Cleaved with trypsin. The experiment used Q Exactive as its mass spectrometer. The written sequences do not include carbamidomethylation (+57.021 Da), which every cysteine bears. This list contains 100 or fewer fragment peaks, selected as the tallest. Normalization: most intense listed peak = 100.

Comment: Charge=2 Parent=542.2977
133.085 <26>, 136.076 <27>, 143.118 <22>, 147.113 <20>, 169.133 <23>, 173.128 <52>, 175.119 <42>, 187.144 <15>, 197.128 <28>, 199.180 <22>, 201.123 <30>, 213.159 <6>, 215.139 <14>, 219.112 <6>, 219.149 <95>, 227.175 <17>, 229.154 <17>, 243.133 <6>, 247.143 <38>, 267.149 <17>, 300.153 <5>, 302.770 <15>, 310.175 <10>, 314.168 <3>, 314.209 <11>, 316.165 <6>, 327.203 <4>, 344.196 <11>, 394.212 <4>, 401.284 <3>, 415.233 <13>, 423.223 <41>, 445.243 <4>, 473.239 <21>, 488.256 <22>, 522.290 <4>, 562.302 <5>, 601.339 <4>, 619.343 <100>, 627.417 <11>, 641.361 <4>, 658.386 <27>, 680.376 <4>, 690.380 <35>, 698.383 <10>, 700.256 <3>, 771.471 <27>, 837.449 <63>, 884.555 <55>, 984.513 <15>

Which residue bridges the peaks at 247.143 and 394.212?
That is a gap of 147.069, so it matches phenylalanine (F) (residue mass 147.068).

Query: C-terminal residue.
Lysine (K).

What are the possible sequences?
VFFAPVFEK 0.99

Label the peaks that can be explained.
[(147.113, "y1"), (169.133, "internal PV-CO"), (197.128, "internal PV"), (219.112, "internal FA"), (219.149, "a2"), (247.143, "b2"), (310.175, "y5++"), (316.165, "internal FAP"), (344.196, "internal PVF"), (394.212, "b3"), (415.233, "internal FAPV"), (423.223, "y3"), (473.239, "internal PVFE"), (522.290, "y4"), (562.302, "b5"), (601.339, "y5-H2O"), (619.343, "y5"), (690.380, "y6"), (837.449, "y7"), (984.513, "y8")]